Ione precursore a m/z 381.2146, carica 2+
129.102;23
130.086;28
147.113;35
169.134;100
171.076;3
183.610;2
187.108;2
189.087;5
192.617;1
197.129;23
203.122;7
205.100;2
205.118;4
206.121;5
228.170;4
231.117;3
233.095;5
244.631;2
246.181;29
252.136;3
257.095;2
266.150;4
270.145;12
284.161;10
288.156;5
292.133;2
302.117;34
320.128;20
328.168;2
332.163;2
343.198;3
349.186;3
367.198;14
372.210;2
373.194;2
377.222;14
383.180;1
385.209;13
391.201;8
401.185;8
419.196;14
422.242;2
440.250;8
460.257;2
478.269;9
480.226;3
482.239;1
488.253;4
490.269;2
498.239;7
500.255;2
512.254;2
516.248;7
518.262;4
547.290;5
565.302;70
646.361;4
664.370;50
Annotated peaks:
y1: 147.113
y2: 246.181
y3: 377.222
y4: 478.269
y5: 565.302
y6: 664.370
b2: 197.129
b3: 284.161
b4: 385.209
b5: 516.248
y1-H2O: 129.102
y1-NH3: 130.086
y2-H2O: 228.170
y4-H2O: 460.257
y5-H2O: 547.290
y6-H2O: 646.361
b3-H2O: 266.150
b4-H2O: 367.198
b5-H2O: 498.239
a2: 169.134
a5: 488.253
parent-H2O++: 372.210
internal ST-H2O: 171.076
internal VS: 187.108
internal ST: 189.087
internal MV-CO: 203.122
internal TM-CO: 205.100
internal MV: 231.117
internal TM: 233.095
internal VST-H2O: 270.145
internal VST: 288.156
internal STM-H2O: 302.117
internal STM: 320.128
internal TMV: 332.163
internal VSTM: 419.196
Peptide: PVSTMVK 99%
Monoisotopic mass: 760.4153 Da
Precursor error: -0.9 ppm
Explained intensity: 89%
Bonds covered: 6 of 6
Neutral mass: 760.415 Da
Residues whose order the peaks leave open: none

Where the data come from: Sample from Homo sapiens. Peptides were fragmented with HCD.